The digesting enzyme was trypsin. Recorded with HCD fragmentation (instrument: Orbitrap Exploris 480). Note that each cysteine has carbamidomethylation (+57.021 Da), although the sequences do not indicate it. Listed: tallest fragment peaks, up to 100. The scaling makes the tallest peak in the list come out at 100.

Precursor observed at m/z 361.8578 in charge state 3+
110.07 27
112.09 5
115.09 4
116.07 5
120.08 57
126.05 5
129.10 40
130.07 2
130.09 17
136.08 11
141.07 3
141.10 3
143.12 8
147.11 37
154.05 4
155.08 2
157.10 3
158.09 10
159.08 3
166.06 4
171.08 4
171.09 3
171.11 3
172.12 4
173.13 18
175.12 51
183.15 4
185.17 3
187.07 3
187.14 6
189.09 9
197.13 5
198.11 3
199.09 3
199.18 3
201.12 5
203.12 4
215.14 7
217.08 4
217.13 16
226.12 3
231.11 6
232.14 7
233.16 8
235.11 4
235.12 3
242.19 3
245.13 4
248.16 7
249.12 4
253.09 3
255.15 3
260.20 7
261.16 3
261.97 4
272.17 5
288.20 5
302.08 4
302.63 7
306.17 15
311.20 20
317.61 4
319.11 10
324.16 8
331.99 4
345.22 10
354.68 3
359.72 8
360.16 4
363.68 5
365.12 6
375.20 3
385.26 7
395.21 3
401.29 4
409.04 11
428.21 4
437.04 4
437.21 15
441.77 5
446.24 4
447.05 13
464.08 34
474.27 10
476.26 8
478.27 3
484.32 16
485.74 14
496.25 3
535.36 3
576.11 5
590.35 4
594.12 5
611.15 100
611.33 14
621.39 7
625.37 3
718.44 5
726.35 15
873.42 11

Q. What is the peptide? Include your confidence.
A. LPFDHELGR
P(correct): 0.99

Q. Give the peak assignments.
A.
175.12  y1+
232.14  y2+
345.22  y3+
474.27  y4+
611.33  y5+
306.17  y5++
726.35  y6+
363.68  y6++
873.42  y7+
437.21  y7++
485.74  y8++
324.16  y8+++
158.09  y1-NH3+
354.68  y6-H2O++
428.21  y7-H2O++
183.15  a2+
360.16  internal PFD
110.07  imm. H
112.09  imm. R-NH3
120.08  imm. F